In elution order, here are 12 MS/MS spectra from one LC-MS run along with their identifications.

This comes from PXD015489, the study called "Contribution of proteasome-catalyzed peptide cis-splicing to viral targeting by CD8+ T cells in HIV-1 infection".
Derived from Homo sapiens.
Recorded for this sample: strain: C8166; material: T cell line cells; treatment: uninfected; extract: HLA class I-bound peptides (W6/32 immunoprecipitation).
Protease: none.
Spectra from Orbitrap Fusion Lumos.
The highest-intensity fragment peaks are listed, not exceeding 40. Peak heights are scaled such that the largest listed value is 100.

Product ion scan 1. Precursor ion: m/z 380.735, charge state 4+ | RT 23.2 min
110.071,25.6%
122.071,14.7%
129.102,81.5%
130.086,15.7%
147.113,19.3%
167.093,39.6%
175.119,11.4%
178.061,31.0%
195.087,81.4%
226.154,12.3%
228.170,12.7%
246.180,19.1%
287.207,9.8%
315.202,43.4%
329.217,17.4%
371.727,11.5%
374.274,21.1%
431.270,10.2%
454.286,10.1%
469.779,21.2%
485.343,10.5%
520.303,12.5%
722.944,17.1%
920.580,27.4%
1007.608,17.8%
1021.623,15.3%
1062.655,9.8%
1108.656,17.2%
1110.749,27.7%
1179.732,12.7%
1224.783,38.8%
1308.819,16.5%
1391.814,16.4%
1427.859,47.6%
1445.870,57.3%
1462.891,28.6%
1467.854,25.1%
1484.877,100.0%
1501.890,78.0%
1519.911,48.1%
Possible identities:
- GHTNNLRPKKKVK (very strong, 99%)
Modifications: none | Intensity explained: 49% | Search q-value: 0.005 | Protein's organism: Homo sapiens | Measured neutral mass: 1518.911 Da
Marked peaks: 110.071 (imm(H)), 129.102 (y1-H2O), 130.086 (y1-NH3), 147.113 (y1), 167.093 (a2), 195.087 (b2), 228.170 (y2-H2O), 246.180 (y2), 374.274 (y3), 485.343 (y4-NH3), 722.944 (y12-H2O^2+), 1110.749 (y9), 1224.783 (y10), 1308.819 (y11-NH3), 1445.870 (y12-NH3), 1462.891 (y12), 1519.911 (parent)

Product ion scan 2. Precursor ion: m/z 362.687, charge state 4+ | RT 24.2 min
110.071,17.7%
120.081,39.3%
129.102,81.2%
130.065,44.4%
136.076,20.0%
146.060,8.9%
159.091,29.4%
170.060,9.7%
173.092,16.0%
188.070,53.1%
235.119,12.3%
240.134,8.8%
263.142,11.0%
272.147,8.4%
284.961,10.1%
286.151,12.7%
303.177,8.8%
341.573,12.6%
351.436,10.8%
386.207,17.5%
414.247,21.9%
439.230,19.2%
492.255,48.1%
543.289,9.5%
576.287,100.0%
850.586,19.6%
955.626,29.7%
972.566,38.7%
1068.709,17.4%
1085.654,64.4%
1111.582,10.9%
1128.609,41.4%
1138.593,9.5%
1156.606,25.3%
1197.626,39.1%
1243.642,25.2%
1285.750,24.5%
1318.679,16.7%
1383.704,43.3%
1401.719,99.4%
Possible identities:
- REKEKAREESW (very strong, 98%)
Modifications: none | Intensity explained: 19% | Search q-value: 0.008 | Protein's organism: Homo sapiens | Measured neutral mass: 1446.719 Da
Marked peaks: 159.091 (imm(W)), 263.142 (b4-H2O^2+), 272.147 (b4^2+), 286.151 (b2), 386.207 (b9^3+), 414.247 (b3), 543.289 (b4), 1128.609 (a9), 1138.593 (b9-H2O), 1156.606 (b9), 1243.642 (b10)

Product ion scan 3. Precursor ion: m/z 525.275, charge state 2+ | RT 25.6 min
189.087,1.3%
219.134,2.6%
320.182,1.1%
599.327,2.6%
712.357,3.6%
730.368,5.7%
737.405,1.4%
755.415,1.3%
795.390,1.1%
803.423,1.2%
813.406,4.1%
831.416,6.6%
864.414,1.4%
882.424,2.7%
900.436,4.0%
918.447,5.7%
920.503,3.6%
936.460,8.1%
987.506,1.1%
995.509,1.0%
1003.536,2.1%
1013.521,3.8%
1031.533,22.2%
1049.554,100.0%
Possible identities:
- EGRQKMTSL (very strong, 99%)
Modifications: none | Intensity explained: 22% | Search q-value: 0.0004 | Protein's organism: Homo sapiens | Measured neutral mass: 1048.535 Da
Marked peaks: 219.134 (y2), 320.182 (y3), 599.327 (b5), 712.357 (b6-H2O), 730.368 (b6), 803.423 (a7), 813.406 (b7-H2O), 831.416 (b7), 900.436 (b8-H2O), 918.447 (b8), 920.503 (y8)

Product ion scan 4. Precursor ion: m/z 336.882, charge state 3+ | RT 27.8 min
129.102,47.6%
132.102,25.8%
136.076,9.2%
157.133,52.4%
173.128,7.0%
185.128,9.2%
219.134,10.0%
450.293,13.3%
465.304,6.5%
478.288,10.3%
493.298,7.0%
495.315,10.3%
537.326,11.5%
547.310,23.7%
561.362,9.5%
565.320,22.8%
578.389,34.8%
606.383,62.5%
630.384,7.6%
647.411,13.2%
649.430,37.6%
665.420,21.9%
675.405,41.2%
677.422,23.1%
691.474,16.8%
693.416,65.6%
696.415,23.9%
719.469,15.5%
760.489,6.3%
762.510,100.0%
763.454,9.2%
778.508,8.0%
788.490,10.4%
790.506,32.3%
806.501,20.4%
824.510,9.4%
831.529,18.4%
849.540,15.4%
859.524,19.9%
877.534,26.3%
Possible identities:
- ALKHRALSL (very strong, 99%)
Modifications: none | Intensity explained: 57% | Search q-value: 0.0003 | Protein's organism: Homo sapiens | Measured neutral mass: 1007.624 Da
Marked peaks: 132.102 (y1), 157.133 (a2), 185.128 (b2), 219.134 (y2), 478.288 (internal HRAL), 493.298 (internal KHRA), 578.389 (a5), 606.383 (b5), 649.430 (a6), 677.422 (b6), 696.415 (y6), 762.510 (a7), 790.506 (b7), 806.501 (y7-H2O), 824.510 (y7), 849.540 (a8), 859.524 (b8-H2O), 877.534 (b8)

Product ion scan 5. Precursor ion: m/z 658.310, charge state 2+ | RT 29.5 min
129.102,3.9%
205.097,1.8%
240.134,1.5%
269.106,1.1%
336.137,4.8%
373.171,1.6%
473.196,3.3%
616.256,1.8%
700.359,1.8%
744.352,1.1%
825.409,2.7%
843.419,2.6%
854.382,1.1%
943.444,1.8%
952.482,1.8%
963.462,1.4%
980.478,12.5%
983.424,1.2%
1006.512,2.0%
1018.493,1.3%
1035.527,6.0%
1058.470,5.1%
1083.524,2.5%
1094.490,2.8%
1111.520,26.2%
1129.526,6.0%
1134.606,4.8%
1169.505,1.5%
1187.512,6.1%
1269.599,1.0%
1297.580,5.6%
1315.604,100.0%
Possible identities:
- KEDQDKVHMW (very strong, 99%)
Modifications: none | Intensity explained: 84% | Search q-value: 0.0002 | Protein's organism: Homo sapiens | Measured neutral mass: 1314.605 Da
Marked peaks: 205.097 (y1), 240.134 (b2-H2O), 336.137 (y2), 373.171 (b3), 473.196 (y3), 616.256 (b5), 700.359 (y5), 744.352 (b6), 825.409 (b7-H2O), 843.419 (b7), 943.444 (y7), 952.482 (a8), 980.478 (b8), 1058.470 (y8), 1083.524 (a9), 1094.490 (b9-NH3), 1111.520 (b9), 1169.505 (y9-H2O), 1187.512 (y9), 1315.604 (parent)

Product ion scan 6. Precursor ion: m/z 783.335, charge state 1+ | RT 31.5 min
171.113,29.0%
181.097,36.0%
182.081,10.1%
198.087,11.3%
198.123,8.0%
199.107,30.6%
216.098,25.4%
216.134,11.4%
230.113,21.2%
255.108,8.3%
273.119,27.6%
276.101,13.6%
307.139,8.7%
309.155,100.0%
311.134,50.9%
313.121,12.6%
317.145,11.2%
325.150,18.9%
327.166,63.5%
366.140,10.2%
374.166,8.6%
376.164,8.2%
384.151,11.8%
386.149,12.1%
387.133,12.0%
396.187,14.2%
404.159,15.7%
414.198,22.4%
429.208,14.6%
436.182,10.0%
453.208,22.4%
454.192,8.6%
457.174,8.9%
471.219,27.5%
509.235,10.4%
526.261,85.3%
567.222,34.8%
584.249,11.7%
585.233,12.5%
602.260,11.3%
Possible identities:
- PTQSGMY (strong, 90%)
Modifications: none | Intensity explained: 46% | Measured neutral mass: 782.328 Da
Marked peaks: 171.113 (a2), 182.081 (y1), 199.107 (b2), 255.108 (internal QSG-H2O), 273.119 (internal QSG), 276.101 (internal SGM), 313.121 (y2), 317.145 (internal TQS), 327.166 (b3), 374.166 (internal TQSG), 396.187 (b4-H2O), 404.159 (internal QSGM), 414.198 (b4), 453.208 (b5-H2O), 454.192 (b5-NH3), 457.174 (y4), 471.219 (b5), 567.222 (y5-H2O), 584.249 (b6-H2O), 585.233 (y5), 602.260 (b6)

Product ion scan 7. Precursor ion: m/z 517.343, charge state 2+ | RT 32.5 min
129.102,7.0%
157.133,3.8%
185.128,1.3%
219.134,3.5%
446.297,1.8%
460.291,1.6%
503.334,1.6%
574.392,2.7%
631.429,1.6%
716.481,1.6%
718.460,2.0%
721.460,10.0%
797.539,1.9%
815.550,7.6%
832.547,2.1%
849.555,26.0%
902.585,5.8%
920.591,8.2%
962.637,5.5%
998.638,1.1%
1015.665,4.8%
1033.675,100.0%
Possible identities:
- ALKFKKVSL (very strong, 99%)
Modifications: none | Intensity explained: 87% | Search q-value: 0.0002 | Protein's organism: Homo sapiens | Measured neutral mass: 1032.671 Da
Marked peaks: 157.133 (a2), 185.128 (b2), 219.134 (y2), 446.297 (y4), 460.291 (b4), 503.334 (internal FKKV), 574.392 (y5), 716.481 (b6), 721.460 (y6), 797.539 (b7-H2O), 815.550 (b7), 849.555 (y7), 902.585 (b8), 962.637 (y8), 1033.675 (parent)

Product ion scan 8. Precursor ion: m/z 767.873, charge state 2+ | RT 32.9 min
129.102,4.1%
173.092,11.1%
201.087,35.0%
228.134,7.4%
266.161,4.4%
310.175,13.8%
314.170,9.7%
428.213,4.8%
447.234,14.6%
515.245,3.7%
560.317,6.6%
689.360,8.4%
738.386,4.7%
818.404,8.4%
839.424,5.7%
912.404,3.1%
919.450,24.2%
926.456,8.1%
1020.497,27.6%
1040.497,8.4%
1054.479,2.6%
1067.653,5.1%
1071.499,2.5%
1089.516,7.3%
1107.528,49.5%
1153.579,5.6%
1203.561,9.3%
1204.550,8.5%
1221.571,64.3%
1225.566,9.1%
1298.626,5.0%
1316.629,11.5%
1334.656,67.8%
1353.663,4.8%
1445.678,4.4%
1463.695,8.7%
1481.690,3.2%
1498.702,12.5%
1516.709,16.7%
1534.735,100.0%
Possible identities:
- AELNSTTEELHKY (very strong, 99%)
Modifications: none | Intensity explained: 84% | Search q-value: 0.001 | Protein's organism: Homo sapiens | Measured neutral mass: 1533.731 Da
Marked peaks: 173.092 (a2), 201.087 (b2), 228.134 (internal LN), 266.161 (internal HK), 310.175 (y2), 314.170 (b3), 428.213 (b4), 447.234 (y3), 515.245 (b5), 560.317 (y4), 689.360 (y5), 818.404 (y6), 919.450 (y7), 1020.497 (y8), 1089.516 (y9-H2O), 1107.528 (y9), 1203.561 (y10-H2O), 1204.550 (y10-NH3), 1221.571 (y10), 1225.566 (b11), 1334.656 (y11), 1353.663 (b12), 1445.678 (y12-H2O), 1463.695 (y12), 1534.735 (parent)

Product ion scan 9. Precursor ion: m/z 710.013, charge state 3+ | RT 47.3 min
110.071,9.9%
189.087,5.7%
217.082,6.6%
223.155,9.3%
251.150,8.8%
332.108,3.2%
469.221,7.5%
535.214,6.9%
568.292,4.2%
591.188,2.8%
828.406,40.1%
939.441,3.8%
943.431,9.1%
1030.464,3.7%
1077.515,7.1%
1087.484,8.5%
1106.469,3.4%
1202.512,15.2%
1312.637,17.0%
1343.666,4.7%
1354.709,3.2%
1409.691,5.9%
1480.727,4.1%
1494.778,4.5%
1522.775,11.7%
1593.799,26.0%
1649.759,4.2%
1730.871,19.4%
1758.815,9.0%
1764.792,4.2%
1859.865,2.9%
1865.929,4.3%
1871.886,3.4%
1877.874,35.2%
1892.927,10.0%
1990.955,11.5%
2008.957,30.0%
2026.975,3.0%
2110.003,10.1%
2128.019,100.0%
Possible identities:
- HILDQYRNASNPLAHYDT (very strong, 99%)
Modifications: none | Intensity explained: 66% | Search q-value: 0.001 | Protein's organism: Homo sapiens | Measured neutral mass: 2127.017 Da
Marked peaks: 110.071 (imm(H)), 217.082 (y2-H2O), 223.155 (a2), 251.150 (b2), 535.214 (y4), 939.441 (y16^2+), 1312.637 (b11), 1409.691 (b12), 1494.778 (a13), 1522.775 (b13), 1593.799 (b14), 1649.759 (y14), 1730.871 (b15), 1764.792 (y15), 1859.865 (y16-H2O), 1877.874 (y16), 1990.955 (y17), 2008.957 (b17), 2128.019 (parent)

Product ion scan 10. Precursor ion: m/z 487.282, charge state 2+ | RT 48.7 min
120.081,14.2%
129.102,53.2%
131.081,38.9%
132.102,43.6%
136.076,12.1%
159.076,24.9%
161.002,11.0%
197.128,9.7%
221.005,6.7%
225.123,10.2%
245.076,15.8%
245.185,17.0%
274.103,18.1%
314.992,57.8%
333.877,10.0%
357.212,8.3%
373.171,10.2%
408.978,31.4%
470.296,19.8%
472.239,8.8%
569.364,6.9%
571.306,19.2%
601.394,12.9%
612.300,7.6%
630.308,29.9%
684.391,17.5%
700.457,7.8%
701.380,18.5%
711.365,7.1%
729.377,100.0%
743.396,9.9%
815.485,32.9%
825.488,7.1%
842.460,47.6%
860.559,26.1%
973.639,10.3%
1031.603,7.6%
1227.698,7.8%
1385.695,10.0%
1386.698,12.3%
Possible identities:
- SADVKEVLL (very strong, 99%)
Modifications: none | Intensity explained: 55% | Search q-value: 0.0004 | Protein's organism: Homo sapiens | Measured neutral mass: 972.549 Da
Marked peaks: 131.081 (a2), 132.102 (y1), 159.076 (b2), 245.185 (y2), 274.103 (b3), 357.212 (internal VKE), 373.171 (b4), 470.296 (internal KEVL), 472.239 (internal DVKE), 601.394 (y5), 612.300 (b6-H2O), 630.308 (b6), 700.457 (y6), 701.380 (a7), 711.365 (b7-H2O), 729.377 (b7), 815.485 (y7), 842.460 (b8)

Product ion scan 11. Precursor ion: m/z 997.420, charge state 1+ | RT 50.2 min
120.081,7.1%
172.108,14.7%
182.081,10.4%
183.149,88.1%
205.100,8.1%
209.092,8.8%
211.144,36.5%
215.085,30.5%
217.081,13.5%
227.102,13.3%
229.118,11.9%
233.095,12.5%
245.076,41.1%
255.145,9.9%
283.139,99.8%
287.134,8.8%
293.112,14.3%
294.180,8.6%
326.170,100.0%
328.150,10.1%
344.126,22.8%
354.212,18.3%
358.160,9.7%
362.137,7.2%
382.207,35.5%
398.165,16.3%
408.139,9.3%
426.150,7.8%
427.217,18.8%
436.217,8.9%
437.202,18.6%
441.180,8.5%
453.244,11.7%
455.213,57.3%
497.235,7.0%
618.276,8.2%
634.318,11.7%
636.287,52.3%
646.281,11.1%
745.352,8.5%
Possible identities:
- MTEPIDEY (strong, 90%)
Modifications: none | Intensity explained: 15% | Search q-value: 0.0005 | Measured neutral mass: 996.413 Da
Marked peaks: 182.081 (y1), 205.100 (a2), 233.095 (b2), 293.112 (y2-H2O), 362.137 (b3), 408.139 (y3-H2O), 426.150 (y3), 441.180 (b4-H2O), 618.276 (y5-H2O), 636.287 (y5)

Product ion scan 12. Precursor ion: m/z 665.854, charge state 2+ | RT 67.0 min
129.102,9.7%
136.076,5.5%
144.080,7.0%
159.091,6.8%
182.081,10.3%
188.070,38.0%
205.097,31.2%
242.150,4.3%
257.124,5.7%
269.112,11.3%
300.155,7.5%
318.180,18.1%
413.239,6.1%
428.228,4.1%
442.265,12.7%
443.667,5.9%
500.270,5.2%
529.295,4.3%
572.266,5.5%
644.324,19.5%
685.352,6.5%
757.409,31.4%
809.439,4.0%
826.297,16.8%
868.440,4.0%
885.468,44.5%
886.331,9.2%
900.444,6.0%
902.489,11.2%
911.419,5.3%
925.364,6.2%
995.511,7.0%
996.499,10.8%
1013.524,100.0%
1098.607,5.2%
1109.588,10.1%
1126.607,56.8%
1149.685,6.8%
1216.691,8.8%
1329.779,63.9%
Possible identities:
- KEAISDLQQLW (very strong, 99%)
Modifications: none | Intensity explained: 59% | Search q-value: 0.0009 | Protein's organism: Homo sapiens | Measured neutral mass: 1329.693 Da
Marked peaks: 159.091 (imm(W)), 205.097 (y1), 242.150 (internal LQ), 257.124 (internal QQ), 318.180 (y2), 428.228 (y3-H2O), 442.265 (b4), 529.295 (b5), 644.324 (b6), 757.409 (b7), 868.440 (b8-NH3), 885.468 (b8), 995.511 (b9-H2O), 996.499 (b9-NH3), 1013.524 (b9), 1098.607 (a10), 1109.588 (b10-NH3), 1126.607 (b10)